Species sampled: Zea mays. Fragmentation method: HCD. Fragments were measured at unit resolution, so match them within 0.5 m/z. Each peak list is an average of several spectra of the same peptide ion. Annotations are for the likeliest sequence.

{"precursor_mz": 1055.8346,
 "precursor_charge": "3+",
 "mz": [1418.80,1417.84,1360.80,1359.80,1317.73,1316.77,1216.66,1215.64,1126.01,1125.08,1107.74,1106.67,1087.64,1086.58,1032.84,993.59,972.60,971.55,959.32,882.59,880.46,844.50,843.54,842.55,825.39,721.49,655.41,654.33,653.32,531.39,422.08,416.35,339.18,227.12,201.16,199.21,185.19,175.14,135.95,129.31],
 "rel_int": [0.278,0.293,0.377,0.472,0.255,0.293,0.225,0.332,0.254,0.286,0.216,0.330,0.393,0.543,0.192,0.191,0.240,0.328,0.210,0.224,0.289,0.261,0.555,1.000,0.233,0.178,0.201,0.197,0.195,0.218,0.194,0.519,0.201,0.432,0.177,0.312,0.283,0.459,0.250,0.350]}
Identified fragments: 175.14: y1, 416.35: y3, 531.39: y4, 842.55: y7, 422.08: y7(2+), 971.55: y8, 1086.58: y9, 1215.64: y10, 1417.84: y12, 825.39: y14(2+), 227.12: b2, 721.49: b7, 199.21: a2, 1316.77: y11 or a13, 843.54: y7 13C, 972.60: y8 13C, 1087.64: y9 13C, 1216.66: y10 13C, 1418.80: y12 13C
Proposed peptide: LIVGPQLSDGSYNDGTMTTEDEPTLDQLR
Confidence in the match: 90%
Calculated mass: 3164.4820 Da
Cleavages seen: 11 of 28